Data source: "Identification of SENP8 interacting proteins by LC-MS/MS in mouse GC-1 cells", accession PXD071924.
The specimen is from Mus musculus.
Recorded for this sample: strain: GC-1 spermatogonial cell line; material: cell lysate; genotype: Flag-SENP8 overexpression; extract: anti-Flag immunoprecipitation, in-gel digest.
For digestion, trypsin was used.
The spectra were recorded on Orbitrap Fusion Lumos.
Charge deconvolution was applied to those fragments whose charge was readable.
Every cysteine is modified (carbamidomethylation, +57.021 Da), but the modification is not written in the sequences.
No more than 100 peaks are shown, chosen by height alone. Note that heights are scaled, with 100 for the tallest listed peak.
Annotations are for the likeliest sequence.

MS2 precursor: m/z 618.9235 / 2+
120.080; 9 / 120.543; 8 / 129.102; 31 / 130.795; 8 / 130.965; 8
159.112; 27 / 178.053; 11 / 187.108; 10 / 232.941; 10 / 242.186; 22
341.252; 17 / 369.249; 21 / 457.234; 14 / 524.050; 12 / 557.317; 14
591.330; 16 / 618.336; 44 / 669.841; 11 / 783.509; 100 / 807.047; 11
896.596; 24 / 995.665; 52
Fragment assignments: 783.509 (y(7)) | 896.596 (y(8)) | 995.665 (y(9)) | 242.186 (b(2)) | 341.252 (b(3))
First choice: IKVIPTLALLR 90%
Modifications: none; Formula: C59H109N15O13; Calculated mass: 1235.8329 Da; Precursor error: -0.4 ppm; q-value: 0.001; Species: Mus musculus; Precursor neutral mass: 1235.832 Da